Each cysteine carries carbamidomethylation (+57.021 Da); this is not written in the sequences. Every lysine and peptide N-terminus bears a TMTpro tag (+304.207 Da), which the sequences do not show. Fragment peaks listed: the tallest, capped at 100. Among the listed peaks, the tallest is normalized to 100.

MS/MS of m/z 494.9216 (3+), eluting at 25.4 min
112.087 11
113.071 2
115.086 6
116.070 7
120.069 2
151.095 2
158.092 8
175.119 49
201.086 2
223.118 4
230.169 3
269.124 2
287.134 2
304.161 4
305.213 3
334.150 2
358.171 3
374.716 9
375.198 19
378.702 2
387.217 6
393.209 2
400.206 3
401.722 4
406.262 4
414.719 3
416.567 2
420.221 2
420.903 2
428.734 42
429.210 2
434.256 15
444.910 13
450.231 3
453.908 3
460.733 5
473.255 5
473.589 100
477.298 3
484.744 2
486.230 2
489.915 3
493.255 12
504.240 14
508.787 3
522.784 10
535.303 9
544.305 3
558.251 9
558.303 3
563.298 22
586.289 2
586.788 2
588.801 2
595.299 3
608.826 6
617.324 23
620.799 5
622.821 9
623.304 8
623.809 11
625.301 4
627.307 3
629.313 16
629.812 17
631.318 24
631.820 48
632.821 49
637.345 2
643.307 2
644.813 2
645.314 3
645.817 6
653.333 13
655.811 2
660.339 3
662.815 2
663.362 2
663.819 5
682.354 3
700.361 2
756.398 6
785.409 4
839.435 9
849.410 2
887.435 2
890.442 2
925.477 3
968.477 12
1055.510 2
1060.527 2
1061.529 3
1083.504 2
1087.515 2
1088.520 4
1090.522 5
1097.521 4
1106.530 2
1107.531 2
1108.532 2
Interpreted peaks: 175.119 = y1 +R; 304.161 = y2 +E; 375.198 = y3 +A; 504.240 = y4 +E; 617.324 = y5 +L; 387.217 = y6++ +R; 460.733 = y7++ +M[+15.9949]; 434.256 = b1 +E; 563.298 = b2 +E; 158.092 = y1-NH3; 287.134 = y2-NH3; 358.171 = y3-NH3; 486.230 = y4-H2O; 756.398 = y6-NH3; 378.702 = y6-NH3++; 428.734 = y7-CH4SO++; 849.410 = b4-NH3; 645.817 = b8-H2O++; 406.262 = a1; 535.303 = a2; 473.589 = precursor-CH4SO+++; 112.087 = Imm-R-NH3; 305.213 = whole tag
Peptide: EEM[+15.9949]RLEAER, 0.99
Modifications: oxidation on M3
Molecular formula: C54[13C]7H104N16[15N]2O22S
Theoretical neutral mass: 1481.7469 Da
Intensity explained: 44%
Backbone bonds with an ion: 8 of 8
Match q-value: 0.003
Source protein: Caldesmon (CALD1, Q05682)
Protein positions: 16-24
Residues whose order the peaks leave open: none

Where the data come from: The biological source of the sample is Homo sapiens. Digestion protease: trypsin. The mass spectrometer used was Orbitrap Exploris 480, with HCD as the fragmentation method.